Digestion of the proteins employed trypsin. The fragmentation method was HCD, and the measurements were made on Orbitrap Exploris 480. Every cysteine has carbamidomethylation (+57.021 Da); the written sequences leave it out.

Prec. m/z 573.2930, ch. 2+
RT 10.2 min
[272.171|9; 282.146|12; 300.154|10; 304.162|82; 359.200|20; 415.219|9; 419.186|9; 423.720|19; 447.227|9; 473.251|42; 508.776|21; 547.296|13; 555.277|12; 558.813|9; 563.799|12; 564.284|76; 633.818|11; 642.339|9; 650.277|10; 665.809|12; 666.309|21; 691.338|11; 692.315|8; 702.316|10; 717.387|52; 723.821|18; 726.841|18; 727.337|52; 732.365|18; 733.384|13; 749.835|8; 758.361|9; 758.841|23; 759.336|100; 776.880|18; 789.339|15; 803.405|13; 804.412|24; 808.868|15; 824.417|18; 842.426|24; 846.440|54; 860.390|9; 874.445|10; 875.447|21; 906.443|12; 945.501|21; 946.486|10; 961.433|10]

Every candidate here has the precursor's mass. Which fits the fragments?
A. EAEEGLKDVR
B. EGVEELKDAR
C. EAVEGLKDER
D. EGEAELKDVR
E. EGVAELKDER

Select C (EAVEGLKDER). How many b and y ions does each candidate match? 3 for A, 1 for B, 11 for C, 1 for D and 4 for E.

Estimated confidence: high
Peak identities: 282.146 = b3-H2O+; 300.154 = b3+; 304.162 = y2+; 359.200 = y6++; 419.186 = y3+; 423.720 = y7++; 473.251 = y8++; 508.776 = y9++; 564.284 = precursor-H2O++; 717.387 = y6+; 824.417 = b8-H2O+; 842.426 = b8+; 846.440 = y7+; 945.501 = y8+